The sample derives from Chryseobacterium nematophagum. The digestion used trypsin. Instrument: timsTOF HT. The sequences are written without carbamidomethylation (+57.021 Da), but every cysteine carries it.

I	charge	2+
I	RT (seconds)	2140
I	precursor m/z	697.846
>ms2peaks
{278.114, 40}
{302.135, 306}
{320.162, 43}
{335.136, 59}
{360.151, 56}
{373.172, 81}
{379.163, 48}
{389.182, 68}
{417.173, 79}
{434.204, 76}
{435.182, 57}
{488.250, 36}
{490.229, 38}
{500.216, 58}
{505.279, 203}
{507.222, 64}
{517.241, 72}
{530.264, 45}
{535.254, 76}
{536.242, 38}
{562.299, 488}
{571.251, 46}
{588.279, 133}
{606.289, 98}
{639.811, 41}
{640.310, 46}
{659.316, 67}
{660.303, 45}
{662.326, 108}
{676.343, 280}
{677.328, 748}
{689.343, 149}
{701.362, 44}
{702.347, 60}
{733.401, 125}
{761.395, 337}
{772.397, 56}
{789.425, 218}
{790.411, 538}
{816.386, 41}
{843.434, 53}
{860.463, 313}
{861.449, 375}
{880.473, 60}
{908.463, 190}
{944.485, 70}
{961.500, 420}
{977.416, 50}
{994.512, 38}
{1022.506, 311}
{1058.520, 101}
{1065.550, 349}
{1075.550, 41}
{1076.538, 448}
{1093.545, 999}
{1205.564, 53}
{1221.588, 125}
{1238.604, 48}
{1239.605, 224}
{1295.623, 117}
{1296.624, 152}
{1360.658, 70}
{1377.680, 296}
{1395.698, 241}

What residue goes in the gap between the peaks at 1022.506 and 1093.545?
The observed gap, 71.039, agrees with the residue mass of alanine (A), 71.037.

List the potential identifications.
VRYENVFNAPAD, probability 99%

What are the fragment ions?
{"y3": 302.135, "y4": 373.172, "b5": 662.326, "b6": 761.395, "b7": 908.463, "b8": 1022.506, "b9": 1093.545, "a6": 733.401, "a7": 880.473, "a8": 994.512, "a9": 1065.550, "int ENVF": 490.229}